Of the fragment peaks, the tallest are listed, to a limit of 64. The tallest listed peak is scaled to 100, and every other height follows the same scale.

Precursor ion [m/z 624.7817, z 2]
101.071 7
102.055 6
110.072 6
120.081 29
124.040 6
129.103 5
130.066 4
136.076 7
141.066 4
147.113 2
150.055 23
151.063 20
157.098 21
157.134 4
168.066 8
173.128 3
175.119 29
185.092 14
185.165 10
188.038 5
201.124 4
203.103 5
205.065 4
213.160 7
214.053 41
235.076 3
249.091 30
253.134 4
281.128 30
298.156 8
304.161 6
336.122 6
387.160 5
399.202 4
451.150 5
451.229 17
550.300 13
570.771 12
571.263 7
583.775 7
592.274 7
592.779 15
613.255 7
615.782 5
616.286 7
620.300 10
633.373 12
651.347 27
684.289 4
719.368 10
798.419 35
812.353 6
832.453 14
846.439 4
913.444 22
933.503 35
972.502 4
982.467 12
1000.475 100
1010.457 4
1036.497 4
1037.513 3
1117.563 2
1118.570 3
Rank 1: TM[+15.9949]SDFTVFER (high)
PTMs: oxidation on M2
Precursor error: -0.3 ppm
Share of listed intensity explained: 50%
Bonds covered: 8 of 9
Protein's organism: Homo sapiens
Stretches of unproven order: T1-M2
Fragment assignments:
102.055  imm(E)
120.081  imm(F)
173.128  internal-TV-CO
175.119  y1
185.092  b2-CH4SO
201.124  internal-TV
235.076  internal-M[+15.9949]S
249.091  b2
304.161  y2
336.122  b3
451.150  b4
451.229  y3
550.300  y4
592.779  prec-CH4SO²⁺
615.782  prec-H2O²⁺
616.286  prec-H2O²⁺ iso1
651.347  y5
798.419  y6
913.444  y7
982.467  y8-H2O
1000.475  y8
Likely co-fragmented peptide: DRDPEAQFEM[+15.9949]PYVVR [z=3] - b3 387.160, b5 613.255, y5 633.373, b7 812.353

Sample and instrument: The sample comes from Homo sapiens. Sample conditions: method: Q Exactive, LC-MS/MS. The digesting enzyme was trypsin. The method of fragmentation was HCD.